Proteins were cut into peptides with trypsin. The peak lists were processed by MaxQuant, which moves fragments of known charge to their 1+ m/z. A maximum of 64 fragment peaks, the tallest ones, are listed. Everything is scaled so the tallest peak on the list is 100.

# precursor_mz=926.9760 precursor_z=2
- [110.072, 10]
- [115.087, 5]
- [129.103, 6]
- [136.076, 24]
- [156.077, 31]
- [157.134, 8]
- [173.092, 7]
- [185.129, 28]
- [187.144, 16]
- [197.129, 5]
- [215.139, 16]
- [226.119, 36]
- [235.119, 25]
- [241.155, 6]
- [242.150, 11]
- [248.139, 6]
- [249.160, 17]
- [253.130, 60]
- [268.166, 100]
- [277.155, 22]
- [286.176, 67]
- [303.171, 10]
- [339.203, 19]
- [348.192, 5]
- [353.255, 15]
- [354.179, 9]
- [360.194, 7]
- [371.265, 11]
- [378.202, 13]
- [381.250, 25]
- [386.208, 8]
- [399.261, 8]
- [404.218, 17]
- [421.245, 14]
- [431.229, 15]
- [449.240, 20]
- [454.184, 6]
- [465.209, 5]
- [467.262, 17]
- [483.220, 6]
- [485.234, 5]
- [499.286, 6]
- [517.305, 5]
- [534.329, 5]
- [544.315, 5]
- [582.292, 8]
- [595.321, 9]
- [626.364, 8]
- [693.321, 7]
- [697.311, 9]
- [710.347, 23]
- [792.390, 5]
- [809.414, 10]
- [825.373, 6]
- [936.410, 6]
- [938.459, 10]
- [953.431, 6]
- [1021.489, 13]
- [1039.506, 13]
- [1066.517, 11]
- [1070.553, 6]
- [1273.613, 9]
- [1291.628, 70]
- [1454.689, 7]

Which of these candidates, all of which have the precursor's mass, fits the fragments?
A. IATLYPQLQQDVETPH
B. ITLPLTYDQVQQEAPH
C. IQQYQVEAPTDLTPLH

Select A (IATLYPQLQQDVETPH). Count of matched b and y ions: 14 for A, 3 for B and 4 for C.

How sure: 99%
Matched peaks:
110.072,immonium H
136.076,immonium Y
156.077,y1
157.134,a2
173.092,internal-AT
185.129,b2
187.144,internal-TL-CO
197.129,internal-TL-H2O
215.139,internal-TL
226.119,internal-PQ
235.119,y2-H2O
242.150,internal-QL
249.160,internal-LY-CO
253.130,y2
268.166,b3-H2O
277.155,internal-LY
286.176,b3
339.203,internal-PQL
354.179,y3
360.194,internal-TLY-H2O
371.265,a4
378.202,internal-TLY
381.250,b4-H2O
399.261,b4
449.240,internal-ATLY
465.209,y4-H2O
467.262,internal-PQLQ
483.220,y4
485.234,internal-LQQD
544.315,b5-H2O
582.292,y5
595.321,internal-PQLQQ
697.311,y6
710.347,internal-PQLQQD
825.373,y7
936.410,y8-NH3
953.431,y8
1066.517,y9
1273.613,y11-H2O
1291.628,y11
1454.689,y12